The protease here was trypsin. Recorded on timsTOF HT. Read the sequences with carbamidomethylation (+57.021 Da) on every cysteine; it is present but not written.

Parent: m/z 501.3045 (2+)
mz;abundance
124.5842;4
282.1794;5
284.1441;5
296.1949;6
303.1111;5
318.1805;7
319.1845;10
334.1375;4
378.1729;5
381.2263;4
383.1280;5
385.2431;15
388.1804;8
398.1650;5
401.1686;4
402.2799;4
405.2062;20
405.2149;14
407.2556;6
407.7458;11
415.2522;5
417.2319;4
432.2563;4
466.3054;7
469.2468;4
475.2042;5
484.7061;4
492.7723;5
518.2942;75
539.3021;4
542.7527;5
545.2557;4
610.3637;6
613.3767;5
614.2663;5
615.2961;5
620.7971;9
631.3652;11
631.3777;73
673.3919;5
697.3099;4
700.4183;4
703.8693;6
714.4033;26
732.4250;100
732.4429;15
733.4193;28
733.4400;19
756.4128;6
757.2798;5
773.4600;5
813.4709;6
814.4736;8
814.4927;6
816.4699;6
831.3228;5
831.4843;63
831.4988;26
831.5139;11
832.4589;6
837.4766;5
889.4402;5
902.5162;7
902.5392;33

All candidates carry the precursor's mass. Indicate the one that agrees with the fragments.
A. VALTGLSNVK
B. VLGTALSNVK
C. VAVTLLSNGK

Answer: C, VAVTLLSNGK. Matched b and y ions by option: 4 for A, 4 for B and 7 for C.

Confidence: confident
Annotated peaks: 318.1805 (y3), 385.2431 (int AVTL), 388.1804 (y4-NH3), 405.2062 (y4), 466.3054 (b5-H2O), 518.2942 (y5), 613.3767 (y6-H2O), 631.3777 (y6), 714.4033 (y7-H2O), 732.4250 (y7), 813.4709 (y8-H2O), 814.4736 (y8-NH3), 831.4988 (y8), 837.4766 (b9-H2O), 902.5392 (y9)